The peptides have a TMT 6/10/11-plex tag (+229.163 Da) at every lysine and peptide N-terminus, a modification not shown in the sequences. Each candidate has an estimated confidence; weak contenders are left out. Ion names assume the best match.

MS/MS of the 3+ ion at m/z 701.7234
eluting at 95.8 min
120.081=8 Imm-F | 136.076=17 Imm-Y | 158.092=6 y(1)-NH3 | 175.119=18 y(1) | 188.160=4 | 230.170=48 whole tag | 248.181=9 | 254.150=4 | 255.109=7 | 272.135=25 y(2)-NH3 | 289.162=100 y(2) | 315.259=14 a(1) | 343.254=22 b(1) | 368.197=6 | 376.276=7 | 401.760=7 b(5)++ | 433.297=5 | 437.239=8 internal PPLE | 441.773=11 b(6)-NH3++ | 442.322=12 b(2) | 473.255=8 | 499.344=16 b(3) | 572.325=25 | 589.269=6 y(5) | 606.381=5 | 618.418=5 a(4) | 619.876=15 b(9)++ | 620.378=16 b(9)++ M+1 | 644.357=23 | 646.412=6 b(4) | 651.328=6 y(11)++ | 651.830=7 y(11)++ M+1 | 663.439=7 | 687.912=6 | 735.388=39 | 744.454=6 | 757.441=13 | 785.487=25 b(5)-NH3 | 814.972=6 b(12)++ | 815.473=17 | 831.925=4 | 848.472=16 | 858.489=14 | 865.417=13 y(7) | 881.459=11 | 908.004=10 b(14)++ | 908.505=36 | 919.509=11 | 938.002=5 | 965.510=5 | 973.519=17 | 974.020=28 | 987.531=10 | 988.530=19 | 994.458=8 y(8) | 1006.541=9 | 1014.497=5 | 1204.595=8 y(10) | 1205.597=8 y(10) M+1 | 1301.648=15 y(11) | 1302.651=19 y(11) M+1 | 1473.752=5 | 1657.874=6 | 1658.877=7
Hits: {"IVGFRPPLEYLNADNR": "secure"}
Molecular formula: C93[13C]4H152N25[15N]O26
Monoisotopic mass: 2102.1476 Da
Precursor error: +0.4 ppm
Matched intensity: 55%
Protein: FI17836p1 (Dmel\CG17111, Q9VCR4)
Location: 47-62
Observed mass: 2102.148 Da
Order taken from the database: P7-L8, Y10-L11, A13-D14

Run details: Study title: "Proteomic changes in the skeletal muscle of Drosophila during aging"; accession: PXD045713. The sample comes from Drosophila melanogaster. Enzymatic digestion was performed using trypsin. Precursors were fragmented using HCD; instrument: Orbitrap Fusion.